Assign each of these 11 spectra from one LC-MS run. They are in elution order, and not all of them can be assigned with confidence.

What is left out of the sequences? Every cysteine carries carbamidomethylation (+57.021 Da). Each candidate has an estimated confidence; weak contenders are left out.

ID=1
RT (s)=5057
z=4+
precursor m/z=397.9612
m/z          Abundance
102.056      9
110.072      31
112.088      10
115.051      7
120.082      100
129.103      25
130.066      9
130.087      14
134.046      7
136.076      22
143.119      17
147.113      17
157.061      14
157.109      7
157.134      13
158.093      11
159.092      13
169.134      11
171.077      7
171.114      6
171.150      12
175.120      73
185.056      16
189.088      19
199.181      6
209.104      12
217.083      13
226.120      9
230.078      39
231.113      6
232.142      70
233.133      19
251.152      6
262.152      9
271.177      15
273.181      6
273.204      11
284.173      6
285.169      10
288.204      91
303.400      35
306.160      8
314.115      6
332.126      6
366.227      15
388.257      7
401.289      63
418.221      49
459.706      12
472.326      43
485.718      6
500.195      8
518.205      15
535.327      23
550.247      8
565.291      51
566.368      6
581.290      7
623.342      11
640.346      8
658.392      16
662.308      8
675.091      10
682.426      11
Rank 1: SEEHKEQFTALLR picked at isotope +1
How sure: 90%
Theoretical neutral mass: 1586.8053 Da
Matched intensity: 39%
Backbone bonds with an ion: 5 of 12
Order not shown by the fragments: S1-E2, E3-T9
Labelled peaks:
120.082 immonium F
288.204 y2
175.120 y1
401.289 y3
472.326 y4
110.072 immonium H
189.088 a2
271.177 y2-NH3
217.083 b2
158.093 y1-NH3
112.088 immonium R-NH3
102.056 immonium E
157.109 y1-H2O

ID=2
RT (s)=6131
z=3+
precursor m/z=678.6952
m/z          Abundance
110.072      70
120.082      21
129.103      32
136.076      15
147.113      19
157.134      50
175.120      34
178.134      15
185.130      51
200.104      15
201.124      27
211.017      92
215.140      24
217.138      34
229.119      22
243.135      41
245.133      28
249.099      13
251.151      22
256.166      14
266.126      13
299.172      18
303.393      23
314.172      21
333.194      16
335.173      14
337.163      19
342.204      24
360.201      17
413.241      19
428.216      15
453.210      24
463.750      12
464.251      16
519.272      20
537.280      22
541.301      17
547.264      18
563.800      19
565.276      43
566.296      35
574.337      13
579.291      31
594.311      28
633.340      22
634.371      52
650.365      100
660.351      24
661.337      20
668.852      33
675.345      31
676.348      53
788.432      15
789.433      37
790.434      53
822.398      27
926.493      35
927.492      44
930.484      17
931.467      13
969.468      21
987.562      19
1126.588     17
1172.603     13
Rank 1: MLINQHTLLFGGNPHAGGR picked at isotope +1
How sure: 65%
Labelled peaks:
110.072 immonium H
217.138 a2
175.120 y1
594.311 y6
245.133 b2
822.398 y9
120.082 immonium F
969.468 y10
360.201 y4

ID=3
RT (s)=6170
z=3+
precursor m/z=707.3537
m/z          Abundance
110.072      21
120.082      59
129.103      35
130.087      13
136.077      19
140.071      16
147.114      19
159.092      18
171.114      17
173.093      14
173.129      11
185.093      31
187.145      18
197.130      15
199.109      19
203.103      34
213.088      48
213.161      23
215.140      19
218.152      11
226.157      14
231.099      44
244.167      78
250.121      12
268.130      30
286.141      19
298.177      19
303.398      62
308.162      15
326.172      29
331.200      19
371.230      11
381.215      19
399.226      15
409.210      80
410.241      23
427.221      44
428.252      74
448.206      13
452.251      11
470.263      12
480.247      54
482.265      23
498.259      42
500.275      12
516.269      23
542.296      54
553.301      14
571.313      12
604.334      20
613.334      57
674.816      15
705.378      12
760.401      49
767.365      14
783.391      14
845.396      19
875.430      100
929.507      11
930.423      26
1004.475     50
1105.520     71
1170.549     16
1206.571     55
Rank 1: ETITAPTSLTTEDFANPSPK
How sure: 99%
Theoretical neutral mass: 2119.0321 Da
Matched intensity: 67%
Backbone bonds with an ion: 13 of 19
Order not shown by the fragments: E1-T2, I3-A5, P6-L9
Labelled peaks:
875.430 y8
244.167 y2
428.252 y4
1105.520 y10
120.082 immonium F
613.334 y6
1206.571 y11
542.296 y5
1004.475 y9
760.401 y7
213.088 b2-H2O
427.221 b4-H2O
231.099 b2
498.259 b5-H2O
129.103 y1-H2O
203.103 a2
185.093 PS internal
268.130 PTS-H2O internal
326.172 b3-H2O
516.269 b5
410.241 y4-H2O
199.109 PT internal
215.140 TI internal
331.200 y3
286.141 PTS internal
147.114 y1
187.145 TI-CO internal
171.114 PT-CO internal
197.130 TI-H2O internal
399.226 PTSL internal
173.093 TA internal
226.157 y2-H2O
783.391 b8-H2O
130.087 y1-NH3
500.275 PTSLT internal

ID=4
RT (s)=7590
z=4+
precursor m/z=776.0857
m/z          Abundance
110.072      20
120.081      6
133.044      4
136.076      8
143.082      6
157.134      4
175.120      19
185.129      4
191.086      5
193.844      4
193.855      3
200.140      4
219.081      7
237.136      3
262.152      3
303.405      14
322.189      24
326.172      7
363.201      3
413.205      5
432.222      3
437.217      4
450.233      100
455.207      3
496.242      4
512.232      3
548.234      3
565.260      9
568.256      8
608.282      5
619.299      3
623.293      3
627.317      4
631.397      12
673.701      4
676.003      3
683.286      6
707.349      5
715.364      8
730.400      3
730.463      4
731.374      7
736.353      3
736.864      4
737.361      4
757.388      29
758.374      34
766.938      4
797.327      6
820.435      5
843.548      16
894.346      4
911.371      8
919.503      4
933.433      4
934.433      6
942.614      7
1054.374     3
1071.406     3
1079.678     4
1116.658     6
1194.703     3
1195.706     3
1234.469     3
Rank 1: SMVHGVLTHEMIHMFDYCNNDMDFR picked at isotope +2
How sure: 99%
Theoretical neutral mass: 3098.2966 Da
Matched intensity: 30%
Backbone bonds with an ion: 13 of 24
Order not shown by the fragments: S1-M2, V3-H4, V6-H13, M14-D16
Labelled peaks:
322.189 y2
110.072 immonium H
175.120 y1
568.256 y4
136.076 immonium Y
911.371 y7
219.081 b2
120.081 immonium F
797.327 y6
683.286 y5
191.086 a2
133.044 immonium C(cam)
437.217 y3
737.361 b13²⁺ isotope
736.864 b13²⁺
894.346 y7-NH3
933.433 b16²⁺
455.207 b4
1071.406 y8
512.232 b5
1054.374 y8-NH3
1234.469 y9

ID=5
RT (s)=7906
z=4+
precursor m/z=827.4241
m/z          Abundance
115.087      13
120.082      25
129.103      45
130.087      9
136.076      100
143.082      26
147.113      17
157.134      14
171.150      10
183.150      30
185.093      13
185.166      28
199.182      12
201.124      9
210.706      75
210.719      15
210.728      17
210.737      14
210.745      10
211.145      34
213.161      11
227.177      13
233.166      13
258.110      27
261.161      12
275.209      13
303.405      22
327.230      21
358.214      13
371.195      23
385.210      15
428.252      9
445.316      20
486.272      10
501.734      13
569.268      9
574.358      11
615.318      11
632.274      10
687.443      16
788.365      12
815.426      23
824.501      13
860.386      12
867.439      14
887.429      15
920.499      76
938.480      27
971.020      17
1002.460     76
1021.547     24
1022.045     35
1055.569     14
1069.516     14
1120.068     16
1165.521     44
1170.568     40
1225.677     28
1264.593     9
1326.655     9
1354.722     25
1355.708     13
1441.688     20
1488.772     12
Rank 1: AADLKECVDYVTTPLFQEGLCAHLEGLKK picked at isotope +1
How sure: 99%
Theoretical neutral mass: 3304.6472 Da
Matched intensity: 66%
Backbone bonds with an ion: 21 of 28
Order not shown by the fragments: K5-C7, P14-L15, F16-Q17, C21-A22, G26-L27
Labelled peaks:
136.076 immonium Y
1002.460 b9
920.499 y16²⁺
129.103 y1-H2O
1165.521 b10
1022.045 y18²⁺ isotope
211.145 PL internal
183.150 PL-CO internal
1225.677 y11
258.110 b3
143.082 b2
120.082 immonium F
1354.722 y12
1021.547 y18²⁺
815.426 y14²⁺
371.195 b4
445.316 y4
147.113 y1
971.020 y17²⁺
687.443 y6
887.429 b8
1069.516 b19²⁺
1055.569 y9
358.214 PLF internal
115.087 a2
501.734 b9²⁺
233.166 LF-CO internal
275.209 y2
824.501 y7
261.161 LF internal
788.365 b7
574.358 y5
615.318 PLFQE internal
486.272 PLFQ internal
1264.593 b11
428.252 ADLK internal
130.087 y1-NH3
201.124 VT internal

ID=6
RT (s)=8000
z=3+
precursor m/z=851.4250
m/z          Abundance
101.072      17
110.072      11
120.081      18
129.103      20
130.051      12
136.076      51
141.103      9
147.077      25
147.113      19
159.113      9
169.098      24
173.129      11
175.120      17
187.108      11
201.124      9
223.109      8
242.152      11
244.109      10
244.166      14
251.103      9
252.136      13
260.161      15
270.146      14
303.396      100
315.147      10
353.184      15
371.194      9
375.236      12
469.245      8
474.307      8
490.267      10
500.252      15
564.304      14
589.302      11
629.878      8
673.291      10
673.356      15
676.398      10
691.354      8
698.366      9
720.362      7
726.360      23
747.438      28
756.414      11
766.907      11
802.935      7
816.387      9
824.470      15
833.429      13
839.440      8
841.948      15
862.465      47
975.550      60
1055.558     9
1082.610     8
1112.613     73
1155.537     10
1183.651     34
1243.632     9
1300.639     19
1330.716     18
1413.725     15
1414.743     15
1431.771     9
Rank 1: VSYDSVTGQ(deam)TVLGGMGELHMDIIK picked at isotope +1
How sure: 65%
Next best: VSYDSVTGQTVLGGMGELHMDIIK picked at isotope +2 (25%)
Labelled peaks for the first candidate:
136.076 immonium Y
169.098 b2-H2O
129.103 y1-H2O
1300.639 y12
147.113 y1
1413.725 y13
187.108 b2
756.414 y6
110.072 immonium H
698.366 y13-H2O²⁺
159.113 a2
1055.558 y9
1243.632 y11

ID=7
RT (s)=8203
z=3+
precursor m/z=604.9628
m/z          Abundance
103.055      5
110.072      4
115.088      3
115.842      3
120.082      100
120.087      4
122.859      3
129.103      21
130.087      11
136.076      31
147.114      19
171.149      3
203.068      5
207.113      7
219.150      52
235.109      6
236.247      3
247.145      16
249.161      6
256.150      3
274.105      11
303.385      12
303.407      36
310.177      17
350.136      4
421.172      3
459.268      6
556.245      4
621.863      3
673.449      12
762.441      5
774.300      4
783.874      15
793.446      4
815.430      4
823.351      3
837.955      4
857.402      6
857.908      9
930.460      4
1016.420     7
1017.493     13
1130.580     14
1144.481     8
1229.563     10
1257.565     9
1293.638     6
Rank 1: VFSDAYLSDLEQLYK and a sodium ion in place of a proton (+21.982 Da), position not fixed by the fragments
How sure: 90%
Labelled peaks:
120.082 immonium F
219.150 a2
136.076 immonium Y
129.103 y1-H2O
147.114 y1
310.177 y2
247.145 b2
783.874 y13²⁺
1130.580 y9
1017.493 y8
130.087 y1-NH3
274.105 SDA internal
857.908 y14²⁺ isotope
207.113 FS-CO internal
857.402 y14²⁺
235.109 FS internal
1293.638 y10
203.068 SD internal
930.460 y7
815.430 y6
350.136 FSD internal
421.172 FSDA internal

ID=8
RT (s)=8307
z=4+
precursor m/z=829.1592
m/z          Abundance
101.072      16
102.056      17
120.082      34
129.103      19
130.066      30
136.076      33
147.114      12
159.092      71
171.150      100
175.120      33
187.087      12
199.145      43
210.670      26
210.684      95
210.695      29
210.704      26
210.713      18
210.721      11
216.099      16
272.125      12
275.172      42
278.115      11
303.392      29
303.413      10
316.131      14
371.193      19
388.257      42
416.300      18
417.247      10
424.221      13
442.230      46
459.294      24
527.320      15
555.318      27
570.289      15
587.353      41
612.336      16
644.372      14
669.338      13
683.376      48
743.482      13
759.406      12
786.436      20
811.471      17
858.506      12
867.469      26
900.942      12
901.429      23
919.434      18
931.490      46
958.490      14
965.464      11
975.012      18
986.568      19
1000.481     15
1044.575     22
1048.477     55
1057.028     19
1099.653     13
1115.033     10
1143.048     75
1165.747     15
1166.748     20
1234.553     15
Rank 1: LGVHFDSYEWESQYSQQQIQDVLDKLR picked at isotope +2
How sure: 99%
Theoretical neutral mass: 3310.5895 Da
Matched intensity: 30%
Backbone bonds with an ion: 13 of 26
Order not shown by the fragments: L1-D6, S7-Y8, Y14-Q18, V22-D24, K25-L26
Labelled peaks:
159.092 immonium W
1048.477 b9
931.490 y15²⁺
120.082 immonium F
136.076 immonium Y
175.120 y1
867.469 y14²⁺
901.429 b8-H2O
986.568 y8
919.434 b8
975.012 y16²⁺
416.300 y3
102.056 immonium E
101.072 immonium Q
1234.553 b10
669.338 b6
1099.653 y9
743.482 y6
858.506 y7

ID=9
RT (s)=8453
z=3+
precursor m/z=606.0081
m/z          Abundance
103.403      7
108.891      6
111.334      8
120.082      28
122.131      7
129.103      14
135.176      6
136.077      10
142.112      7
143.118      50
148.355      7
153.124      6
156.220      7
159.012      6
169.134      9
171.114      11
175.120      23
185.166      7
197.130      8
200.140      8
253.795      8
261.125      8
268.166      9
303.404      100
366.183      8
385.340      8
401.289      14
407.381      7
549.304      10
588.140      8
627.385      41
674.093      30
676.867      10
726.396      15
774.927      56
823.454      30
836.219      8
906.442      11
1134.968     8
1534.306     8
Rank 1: GLPPVEAYLNIPELIR, carrying a sodium ion in place of a proton (+21.982 Da) at an undetermined site
How sure: 40%
Labelled peaks:
774.927 y13²⁺
143.118 a2
627.385 y5
823.454 y14²⁺
175.120 y1
726.396 y12²⁺
401.289 y3
171.114 b2
676.867 y11²⁺
549.304 y14³⁺
136.077 immonium Y
169.134 PV-CO internal
268.166 b3
197.130 PV internal

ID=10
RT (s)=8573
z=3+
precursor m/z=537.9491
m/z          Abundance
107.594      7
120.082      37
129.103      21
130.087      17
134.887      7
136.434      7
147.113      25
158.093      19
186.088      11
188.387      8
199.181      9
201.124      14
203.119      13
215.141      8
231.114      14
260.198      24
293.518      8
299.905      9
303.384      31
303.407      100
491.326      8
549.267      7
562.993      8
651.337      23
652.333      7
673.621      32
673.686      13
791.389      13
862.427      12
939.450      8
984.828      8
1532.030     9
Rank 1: NADIIIEAVFEDIK and a sodium ion in place of a proton (+21.982 Da), position not fixed by the fragments
How sure: 90%
Labelled peaks:
120.082 immonium F
147.113 y1
260.198 y2
651.337 y5
129.103 y1-H2O
158.093 a2
130.087 y1-NH3
791.389 b7
862.427 b8
186.088 b2
549.267 b5

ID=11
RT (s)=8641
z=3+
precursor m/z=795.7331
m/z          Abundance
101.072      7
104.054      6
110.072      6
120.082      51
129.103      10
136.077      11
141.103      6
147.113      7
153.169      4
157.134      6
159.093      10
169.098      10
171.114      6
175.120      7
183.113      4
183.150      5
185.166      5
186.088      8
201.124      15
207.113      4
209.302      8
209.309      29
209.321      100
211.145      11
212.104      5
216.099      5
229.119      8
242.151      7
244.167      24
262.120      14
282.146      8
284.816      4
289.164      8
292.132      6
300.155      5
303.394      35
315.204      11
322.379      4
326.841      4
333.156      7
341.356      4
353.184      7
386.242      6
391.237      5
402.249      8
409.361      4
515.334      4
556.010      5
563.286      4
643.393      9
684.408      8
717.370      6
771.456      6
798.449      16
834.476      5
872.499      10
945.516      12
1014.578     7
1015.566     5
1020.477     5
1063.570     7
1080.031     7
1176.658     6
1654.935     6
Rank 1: FNASAWLQSFADTFNGQIAAPK picked at isotope +1
How sure: 90%
Theoretical neutral mass: 2383.1597 Da
Matched intensity: 28%
Backbone bonds with an ion: 9 of 21
Order not shown by the fragments: F1-N2, S4-T13, G16-I18
Labelled peaks:
120.082 immonium F
244.167 y2
798.449 y8
262.120 b2
945.516 y9
315.204 y3
159.093 immonium W
129.103 y1-H2O
684.408 y7
147.113 y1
333.156 b3
101.072 immonium Q
386.242 y4

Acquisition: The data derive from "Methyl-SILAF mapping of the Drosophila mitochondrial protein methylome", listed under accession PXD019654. The biological material was derived from Drosophila melanogaster. The digest was prepared with trypsin. Fragmentation method: HCD.